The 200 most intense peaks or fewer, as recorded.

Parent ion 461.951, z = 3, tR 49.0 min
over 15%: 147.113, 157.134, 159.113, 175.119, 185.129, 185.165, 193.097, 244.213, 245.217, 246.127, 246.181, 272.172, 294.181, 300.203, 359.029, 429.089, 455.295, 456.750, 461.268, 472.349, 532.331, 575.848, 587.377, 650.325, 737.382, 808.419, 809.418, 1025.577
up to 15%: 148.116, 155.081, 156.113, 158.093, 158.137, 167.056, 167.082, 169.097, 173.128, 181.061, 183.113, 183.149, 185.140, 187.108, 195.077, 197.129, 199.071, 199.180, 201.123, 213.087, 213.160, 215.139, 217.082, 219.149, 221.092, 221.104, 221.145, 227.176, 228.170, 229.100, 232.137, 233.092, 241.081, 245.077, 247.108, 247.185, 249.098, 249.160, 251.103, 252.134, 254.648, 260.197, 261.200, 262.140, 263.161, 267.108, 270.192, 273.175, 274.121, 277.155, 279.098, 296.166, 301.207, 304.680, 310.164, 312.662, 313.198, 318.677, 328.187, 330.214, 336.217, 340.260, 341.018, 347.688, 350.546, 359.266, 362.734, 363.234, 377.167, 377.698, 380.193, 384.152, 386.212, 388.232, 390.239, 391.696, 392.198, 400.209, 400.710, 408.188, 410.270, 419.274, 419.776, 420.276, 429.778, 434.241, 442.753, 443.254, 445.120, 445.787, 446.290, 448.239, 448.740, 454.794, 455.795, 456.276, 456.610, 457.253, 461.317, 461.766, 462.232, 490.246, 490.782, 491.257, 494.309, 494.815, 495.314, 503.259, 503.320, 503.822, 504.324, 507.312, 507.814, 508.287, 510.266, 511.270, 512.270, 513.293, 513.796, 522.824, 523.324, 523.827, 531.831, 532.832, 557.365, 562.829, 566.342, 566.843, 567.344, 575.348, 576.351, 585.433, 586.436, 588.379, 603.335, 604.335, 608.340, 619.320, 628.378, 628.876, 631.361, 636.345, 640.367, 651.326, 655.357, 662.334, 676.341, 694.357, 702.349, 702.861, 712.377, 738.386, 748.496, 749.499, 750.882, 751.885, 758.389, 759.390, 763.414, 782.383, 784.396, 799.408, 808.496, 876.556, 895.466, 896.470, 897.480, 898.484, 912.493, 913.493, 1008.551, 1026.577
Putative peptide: KLEHQYLIIVK
Certainty: secure
Other contenders: -
Modified residues: none; Calculated mass: 1382.8286 Da; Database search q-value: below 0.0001; Protein's organism: Entamoeba histolytica; Precursor neutral mass: 1382.831 Da
Annotated peaks:
147.11: y_1+
148.12: y_1+ isotope
228.17: y_2-H2O+
246.18: y_2+
247.19: y_2+ isotope
254.65: b_4++
310.16: b_5-NH3++
318.68: b_5++
340.26: internal LII
359.27: y_3+
380.19: internal LEH
390.24: internal YLI
391.70: b_6-NH3++
392.20: b_6-NH3++ isotope
400.21: b_6++
400.71: b_6++ isotope
448.24: b_7-NH3++
448.74: b_7-NH3++ isotope
456.28: p-NH3+++
456.61: p-NH3+++ isotope
456.75: b_7++
457.25: b_7++ isotope
472.35: y_4+
491.26: b_4-NH3+
503.32: internal YLII
504.32: internal YLII isotope
507.31: y_8++
507.81: y_8++ isotope
508.29: b_4+
513.29: b_8++
513.80: b_8++ isotope
562.83: y_9-H2O++
585.43: y_5+
586.44: y_5+ isotope
619.32: b_5-NH3+
628.38: y_10++
628.88: y_10++ isotope
636.35: b_5+
748.50: y_6+
749.50: y_6+ isotope
782.38: b_6-NH3+
799.41: b_6+
876.56: y_7+
895.47: b_7-NH3+
896.47: b_7-NH3+ isotope
912.49: b_7+
913.49: b_7+ isotope
1008.55: b_8-NH3+
1025.58: b_8+
1026.58: b_8+ isotope

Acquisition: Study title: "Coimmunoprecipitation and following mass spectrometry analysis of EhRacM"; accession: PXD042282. The sample under study is from Entamoeba histolytica HM-1:IMSS. Recorded for this sample: strain: HM-1:IMSS; material: trophozoites; genotype: empty vector (pEhEx-HA mock); treatment: DSP crosslinking; medium: BIS medium; extract: anti-HA co-immunoprecipitation eluate. Digested with trypsin. Data were collected on Orbitrap Fusion Lumos.